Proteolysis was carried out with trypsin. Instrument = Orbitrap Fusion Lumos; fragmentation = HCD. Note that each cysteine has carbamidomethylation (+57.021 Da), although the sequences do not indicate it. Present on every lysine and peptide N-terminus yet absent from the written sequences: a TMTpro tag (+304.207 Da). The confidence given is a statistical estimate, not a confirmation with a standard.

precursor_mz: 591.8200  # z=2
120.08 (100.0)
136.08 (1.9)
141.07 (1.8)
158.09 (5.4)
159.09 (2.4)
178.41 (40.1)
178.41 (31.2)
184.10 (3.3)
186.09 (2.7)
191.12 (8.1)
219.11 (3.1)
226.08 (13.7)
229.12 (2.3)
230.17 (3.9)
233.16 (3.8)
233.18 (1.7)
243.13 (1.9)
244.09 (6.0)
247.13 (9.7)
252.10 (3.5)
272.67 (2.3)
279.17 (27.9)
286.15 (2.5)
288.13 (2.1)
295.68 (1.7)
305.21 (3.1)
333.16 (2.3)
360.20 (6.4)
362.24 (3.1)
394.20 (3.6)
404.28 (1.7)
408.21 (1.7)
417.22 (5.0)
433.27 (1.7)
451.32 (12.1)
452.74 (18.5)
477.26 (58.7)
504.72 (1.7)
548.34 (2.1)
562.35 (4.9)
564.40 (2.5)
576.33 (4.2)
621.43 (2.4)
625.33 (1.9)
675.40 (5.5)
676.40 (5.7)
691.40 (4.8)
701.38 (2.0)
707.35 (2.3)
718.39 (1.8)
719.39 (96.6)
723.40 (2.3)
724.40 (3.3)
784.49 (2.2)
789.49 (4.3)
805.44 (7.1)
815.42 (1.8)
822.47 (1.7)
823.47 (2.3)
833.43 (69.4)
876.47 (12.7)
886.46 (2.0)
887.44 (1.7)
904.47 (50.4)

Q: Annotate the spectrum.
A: 279.17: y2+ +FL | 362.24: b1+ +G | 477.26: b2+ +D | 719.39: b4+ +LE | 833.43: b5+ +N | 904.47: b6+ +A | 701.38: b4-H2O+ | 815.42: b5-H2O+ | 886.46: b6-H2O+ | 887.44: b6-NH3+ | 562.35: a3+ | 691.40: a4+ | 805.44: a5+ | 876.47: a6+ | 158.09: NA-CO internal | 186.09: NA internal | 191.12: AF-CO internal | 219.11: AF internal | 226.08: EN-H2O internal | 229.12: DL internal | 243.13: LE internal | 244.09: EN internal | 333.16: NAF internal | 120.08: F immonium | 305.21: cleaved tag

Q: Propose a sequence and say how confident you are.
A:
1. GDLENAFL [0.98]

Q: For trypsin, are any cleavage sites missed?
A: None were missed.